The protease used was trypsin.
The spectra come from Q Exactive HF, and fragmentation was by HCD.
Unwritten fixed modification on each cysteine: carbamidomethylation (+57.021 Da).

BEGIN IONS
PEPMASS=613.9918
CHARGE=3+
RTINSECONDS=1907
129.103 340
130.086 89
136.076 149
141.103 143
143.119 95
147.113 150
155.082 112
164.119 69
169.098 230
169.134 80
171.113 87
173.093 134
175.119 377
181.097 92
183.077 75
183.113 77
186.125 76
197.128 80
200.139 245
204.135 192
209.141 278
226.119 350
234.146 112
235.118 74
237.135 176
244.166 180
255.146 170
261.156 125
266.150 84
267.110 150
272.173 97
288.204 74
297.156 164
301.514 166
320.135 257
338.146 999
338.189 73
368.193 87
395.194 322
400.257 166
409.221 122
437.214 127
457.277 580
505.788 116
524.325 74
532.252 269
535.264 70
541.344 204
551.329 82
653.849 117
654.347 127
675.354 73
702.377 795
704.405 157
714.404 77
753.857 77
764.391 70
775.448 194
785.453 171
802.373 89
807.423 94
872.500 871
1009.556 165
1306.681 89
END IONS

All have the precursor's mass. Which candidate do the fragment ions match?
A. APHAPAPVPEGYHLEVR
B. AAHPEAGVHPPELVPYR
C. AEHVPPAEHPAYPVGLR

Chosen: C (AEHVPPAEHPAYPVGLR). Matched b and y ions per candidate: 2 for A, 1 for B and 12 for C.

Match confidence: 99%
Interpreted peaks:
175.119 y1
288.204 y2
541.344 y5
704.405 y6
775.448 y7
872.500 y8
1009.556 y9
1306.681 y12
653.849 y12²⁺
702.377 y13²⁺
338.146 b3
437.214 b4
524.325 y5-NH3
183.077 b2-H2O
320.135 b3-H2O
173.093 a2
409.221 a4
141.103 PA-CO internal
143.119 GL-CO internal
169.098 PA internal
169.134 VP-CO internal
171.113 GL internal
197.128 VP internal
209.141 HV-CO internal
235.118 HP internal
237.135 HV internal
266.150 PPA internal
267.110 EH internal
395.194 PPAE internal
532.252 PPAEH internal
136.076 imm Y
654.347 y12²⁺ iso1